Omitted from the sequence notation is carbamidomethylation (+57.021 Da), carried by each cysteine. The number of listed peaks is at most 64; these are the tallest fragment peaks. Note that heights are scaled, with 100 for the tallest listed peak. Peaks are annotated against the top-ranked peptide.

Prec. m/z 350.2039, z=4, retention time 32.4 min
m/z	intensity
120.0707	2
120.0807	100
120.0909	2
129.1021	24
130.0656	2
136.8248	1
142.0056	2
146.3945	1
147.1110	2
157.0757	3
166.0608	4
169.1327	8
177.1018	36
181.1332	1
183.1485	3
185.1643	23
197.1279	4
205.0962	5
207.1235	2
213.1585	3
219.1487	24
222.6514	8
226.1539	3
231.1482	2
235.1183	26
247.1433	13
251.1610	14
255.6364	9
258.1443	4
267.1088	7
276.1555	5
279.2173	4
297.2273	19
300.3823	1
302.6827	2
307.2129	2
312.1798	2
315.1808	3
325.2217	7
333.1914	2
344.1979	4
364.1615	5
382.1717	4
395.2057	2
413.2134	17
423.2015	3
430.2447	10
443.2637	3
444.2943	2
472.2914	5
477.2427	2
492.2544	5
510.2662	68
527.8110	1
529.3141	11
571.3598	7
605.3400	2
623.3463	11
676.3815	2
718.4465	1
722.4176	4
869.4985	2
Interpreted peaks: y1 +K at 147.1110, y2 +E at 276.1555, y3 +H at 413.2134, y4 +P at 510.2662, y4^2 at 255.6364, y5 +I at 623.3463, y5^2 at 312.1798, y6 +V at 722.4176, b2 +GF at 205.0962, b3 +K at 333.1914, b4 +P at 430.2447, b5 +V at 529.3141, b6 +F at 676.3815, y1-H2O at 129.1021, y2-H2O at 258.1443, y2-NH3^2 at 130.0656, y3-H2O at 395.2057, y4-H2O at 492.2544, y5-H2O at 605.3400, b3-H2O at 315.1808, a2 at 177.1018, internal PV-CO at 169.1327, internal VI-CO at 185.1643, internal PV at 197.1279, internal PH-CO at 207.1235, internal VI at 213.1585, internal VF-CO at 219.1487, internal KP at 226.1539, internal PH at 235.1183, internal VF at 247.1433, internal HE at 267.1088, internal KPV at 325.2217, internal PVF at 344.1979, internal PHE at 364.1615, internal PVFV at 443.2637, internal FKPV at 472.2914, internal IPHE at 477.2427, imm F at 120.0807
Rank 1: GFKPVFVIPHEK
Assignment confidence: 99%
Modified residues: none; Elemental formula: C69H104N16O15; Monoisotopic mass: 1396.7867 Da; Precursor error: -0.2 ppm; Explained intensity: 83%; Observed mass: 1396.786 Da

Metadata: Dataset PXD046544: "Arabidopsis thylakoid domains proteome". The sample was obtained from Arabidopsis thaliana. Conditions of this sample: strain: Col-0; genotype: wild type; material: thylakoid grana fraction. Digestion enzyme: trypsin. Fragmentation was carried out by HCD, with Q Exactive as the instrument.